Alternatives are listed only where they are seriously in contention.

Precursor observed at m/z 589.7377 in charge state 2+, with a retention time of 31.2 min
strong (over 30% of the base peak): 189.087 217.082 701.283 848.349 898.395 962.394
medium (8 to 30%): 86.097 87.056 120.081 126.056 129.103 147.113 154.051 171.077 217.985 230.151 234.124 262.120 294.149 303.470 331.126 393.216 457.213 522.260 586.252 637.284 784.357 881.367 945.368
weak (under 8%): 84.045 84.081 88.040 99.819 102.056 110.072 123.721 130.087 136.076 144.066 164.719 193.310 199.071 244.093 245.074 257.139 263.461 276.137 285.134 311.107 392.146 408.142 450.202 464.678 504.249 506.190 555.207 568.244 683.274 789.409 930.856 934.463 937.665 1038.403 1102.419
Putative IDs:
1. SENFDEYM(ox)K (0.99)
PTMs: oxidation on M8 | Monoisotopic mass: 1177.4598 Da | Precursor mass error: +0.9 ppm | Bond coverage: 7 of 8 | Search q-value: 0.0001 | From protein: Fatty acid-binding protein, muscle (fabp, Q8INK3) | Position in protein: 13-21 | Species: Drosophila melanogaster | Order taken from the database: S1-E2
Ions assigned: imm E-H2O at 84.045, imm K-NH3 at 84.081, imm N at 87.056, imm D at 88.040, imm E at 102.056, imm F at 120.081, y1-H2O at 129.103, y1-NH3 at 130.087, imm Y at 136.076, y1 at 147.113, a2 at 189.087, b2-H2O at 199.071, b2 at 217.082, y2-CH4SO at 230.151, int. NF-CO at 234.124, int. EN at 244.093, int. NF at 262.120, y2-H2O at 276.137, y2 at 294.149, int. YM(ox) at 311.107, b3 at 331.126, int. FDE at 392.146, y3-CH4SO at 393.216, int. DEY at 408.142, y3 at 457.213, int. ENFD at 506.190, y4-CH4SO at 522.260, int. FDEY at 555.207, y4-H2O at 568.244, y4 at 586.252, y5-CH4SO at 637.284, y5-H2O at 683.274, y5 at 701.283, y6-CH4SO at 784.357, y6 at 848.349, y7-CH4SO at 898.395, y7-NH3 at 945.368, y7 at 962.394

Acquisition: Sample species: Drosophila melanogaster. Sample details: material: cultured cells; medium: Schneider's Drosophila medium; time: 48 h. Protease for the digest: trypsin. Instrument used: Q Exactive HF. Fragmentation used: HCD.